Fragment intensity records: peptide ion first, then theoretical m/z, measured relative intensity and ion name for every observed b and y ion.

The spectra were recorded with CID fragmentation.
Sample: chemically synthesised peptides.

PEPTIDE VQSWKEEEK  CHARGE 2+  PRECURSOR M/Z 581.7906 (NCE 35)
(228.134, 17) b2
(276.155, 15) y2
(315.166, 5) b3
(405.198, 3) y3
(468.227, 14) y7²⁺
(501.246, 2) b4
(532.256, 20) y8²⁺
(534.241, 9) y4
(629.341, 2) b5
(662.336, 13) y5
(758.383, 6) b6
(848.415, 18) y6
(887.426, 34) b7
(935.447, 100) y7
(1016.468, 10) b8

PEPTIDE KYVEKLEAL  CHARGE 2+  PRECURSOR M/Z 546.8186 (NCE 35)
(203.139, 8) y2
(292.166, 11) b2
(332.182, 3) y3
(381.231, 2) b6²⁺
(391.234, 14) b3
(445.266, 15) y4
(481.271, 34) b8²⁺
(482.771, 1) y8²⁺
(520.277, 16) b4
(573.361, 13) y5
(648.372, 12) b5
(702.403, 25) y6
(761.456, 10) b6
(801.472, 68) y7
(890.498, 19) b7
(961.535, 2) b8
(964.535, 100) y8

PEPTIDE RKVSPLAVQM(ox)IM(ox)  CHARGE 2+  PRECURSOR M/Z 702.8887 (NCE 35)
(279.137, 19) y2
(285.203, 6) b2
(376.742, 1) b7²⁺
(384.272, 15) b3
(426.173, 16) y3
(471.304, 20) b4
(490.306, 9) b9²⁺
(554.231, 44) y4
(563.824, 52) b10²⁺
(568.357, 2) b5
(620.366, 100) b11²⁺
(653.300, 25) y5
(681.441, 38) b6
(724.337, 14) y6
(752.478, 49) b7
(837.421, 2) y7
(851.546, 100) b8
(934.474, 21) y8
(979.605, 46) b9
(1021.506, 15) y9
(1120.574, 2) y10
(1126.640, 25) b10
(1239.724, 9) b11

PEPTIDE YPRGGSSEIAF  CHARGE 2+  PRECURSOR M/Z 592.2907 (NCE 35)
(237.123, 15) y2
(350.207, 2) y3
(417.224, 7) b3
(474.246, 34) b4
(509.751, 100) b10²⁺
(510.759, 3) y10²⁺
(531.267, 2) b5
(618.299, 1) b6
(705.331, 2) b7
(834.374, 17) b8
(947.458, 39) b9
(1018.495, 11) b10

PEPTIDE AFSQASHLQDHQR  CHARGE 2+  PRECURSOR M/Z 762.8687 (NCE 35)
(303.178, 11) y2
(306.145, 9) b3
(434.203, 6) b4
(440.236, 91) y3
(467.236, 9) y7²⁺
(485.741, 9) b9²⁺
(505.241, 11) b5
(510.752, 20) y8²⁺
(543.254, 14) b10²⁺
(546.271, 6) y9²⁺
(555.263, 34) y4
(592.273, 23) b6
(611.784, 11) b11²⁺
(653.816, 74) y11²⁺
(675.813, 9) b12²⁺
(683.322, 60) y5
(727.350, 80) y12²⁺
(729.331, 26) b7
(796.406, 51) y6
(842.416, 31) b8
(933.465, 49) y7
(970.474, 11) b9
(1020.497, 60) y8
(1085.501, 100) b10
(1091.534, 26) y9
(1219.593, 3) y10
(1222.560, 11) b11
(1306.625, 11) y11
(1350.619, 23) b12

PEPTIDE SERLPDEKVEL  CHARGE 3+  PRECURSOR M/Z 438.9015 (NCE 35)
(132.102, 7) y1
(187.095, 2) b3²⁺
(217.082, 13) b2
(243.637, 4) b4²⁺
(261.145, 2) y2
(292.164, 18) b5²⁺
(349.677, 25) b6²⁺
(360.213, 4) y3
(366.692, 2) y6²⁺
(373.183, 7) b3
(414.198, 8) b7²⁺
(415.219, 32) y7²⁺
(471.761, 6) y8²⁺
(478.246, 6) b8²⁺
(486.267, 46) b4
(488.308, 11) y4
(527.780, 14) b9²⁺
(549.811, 100) y9²⁺
(583.320, 30) b5
(592.301, 71) b10²⁺
(614.333, 19) y10²⁺
(617.350, 20) y5
(698.347, 7) b6
(732.377, 12) y6
(827.389, 2) b7
(829.430, 5) y7

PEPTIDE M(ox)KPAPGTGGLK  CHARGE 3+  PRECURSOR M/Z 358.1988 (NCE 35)
(222.617, 21) b4²⁺
(238.147, 7) y5²⁺
(271.144, 48) b5²⁺
(276.138, 7) b2
(299.655, 14) b6²⁺
(315.184, 48) y7²⁺
(317.218, 5) y3
(350.178, 24) b7²⁺
(373.190, 5) b3
(374.240, 19) y4
(378.689, 2) b8²⁺
(399.229, 7) y9²⁺
(444.228, 100) b4
(463.277, 7) y10²⁺
(475.287, 10) y5
(532.309, 29) y6
(598.302, 5) b6
(629.362, 5) y7

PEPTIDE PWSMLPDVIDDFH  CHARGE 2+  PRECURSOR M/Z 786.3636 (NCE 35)
(284.139, 11) b2
(303.145, 19) y2
(371.171, 8) b3
(418.172, 14) y3
(502.212, 11) b4
(533.199, 16) y4
(601.282, 5) y10²⁺
(615.296, 51) b5
(644.798, 3) y11²⁺
(712.349, 11) b6
(737.837, 5) y12²⁺
(745.352, 5) y6
(827.376, 11) b7
(926.444, 3) b8
(957.431, 100) y8
(1039.528, 11) b9
(1070.515, 3) y9
(1154.555, 11) b10
(1269.582, 41) b11
(1416.650, 27) b12

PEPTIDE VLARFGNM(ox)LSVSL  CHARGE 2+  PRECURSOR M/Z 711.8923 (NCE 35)
(219.134, 7) y2
(284.197, 1) b3
(318.202, 7) y3
(322.698, 1) b6²⁺
(405.234, 4) y4
(440.298, 11) b4
(453.237, 8) b8²⁺
(509.779, 25) b9²⁺
(518.318, 6) y5
(553.295, 29) b10²⁺
(570.298, 4) y10²⁺
(587.366, 17) b5
(602.829, 55) b11²⁺
(605.816, 66) y11²⁺
(644.388, 11) b6
(646.345, 100) b12²⁺
(662.358, 8) y12²⁺
(665.354, 7) y6
(758.431, 4) b7
(779.397, 3) y7
(836.418, 3) y8
(905.466, 15) b8
(983.487, 8) y9
(1018.550, 26) b9
(1105.582, 24) b10
(1139.588, 3) y10
(1204.651, 30) b11
(1210.625, 5) y11
(1291.683, 1) b12

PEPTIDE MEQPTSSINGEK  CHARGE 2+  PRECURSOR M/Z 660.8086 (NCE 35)
(261.090, 7) b2
(333.177, 2) y3
(389.149, 25) b3
(418.211, 1) y8²⁺
(447.220, 5) y4
(466.738, 2) y9²⁺
(530.767, 19) y10²⁺
(560.304, 3) y5
(587.249, 2) b5
(595.288, 2) y11²⁺
(647.336, 6) y6
(674.281, 1) b6
(734.368, 6) y7
(835.416, 4) y8
(874.398, 1) b8
(932.468, 100) y9
(988.440, 2) b9
(1060.527, 9) y10
(1174.505, 1) b11

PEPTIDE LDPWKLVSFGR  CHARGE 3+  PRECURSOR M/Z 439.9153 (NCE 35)
(229.118, 13) b2
(379.209, 2) y3
(426.753, 5) b7²⁺
(466.241, 4) y4
(470.269, 1) b8²⁺
(545.314, 100) y9²⁺
(602.827, 3) y10²⁺

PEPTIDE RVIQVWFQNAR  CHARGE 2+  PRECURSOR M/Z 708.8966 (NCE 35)
(256.177, 5) b2
(298.698, 5) b5²⁺
(318.167, 5) y5²⁺
(360.199, 20) y3
(369.261, 25) b3
(391.737, 10) b6²⁺
(411.206, 10) y6²⁺
(465.271, 25) b7²⁺
(488.258, 20) y4
(497.319, 35) b4
(524.770, 10) y8²⁺
(529.301, 10) b8²⁺
(581.312, 15) y9²⁺
(586.322, 20) b9²⁺
(596.388, 100) b5
(621.841, 25) b10²⁺
(635.326, 60) y5
(782.467, 85) b6
(821.405, 75) y6
(920.474, 50) y7
(929.536, 65) b7
(1048.532, 35) y8
(1057.594, 55) b8
(1161.616, 60) y9
(1171.637, 40) b9
(1242.674, 50) b10
(1260.685, 75) y10

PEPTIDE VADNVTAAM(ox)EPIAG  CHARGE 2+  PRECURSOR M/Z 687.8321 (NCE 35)
(357.213, 24) y4
(400.183, 8) b4
(486.256, 27) y5
(499.251, 53) b5
(600.299, 51) b6
(633.291, 39) y6
(671.336, 59) b7
(704.328, 100) y7
(742.373, 27) b8
(775.365, 43) y8
(876.413, 69) y9
(889.408, 35) b9
(975.482, 10) y10
(1018.451, 37) b10
(1089.525, 2) y11
(1115.504, 2) b11
(1228.588, 27) b12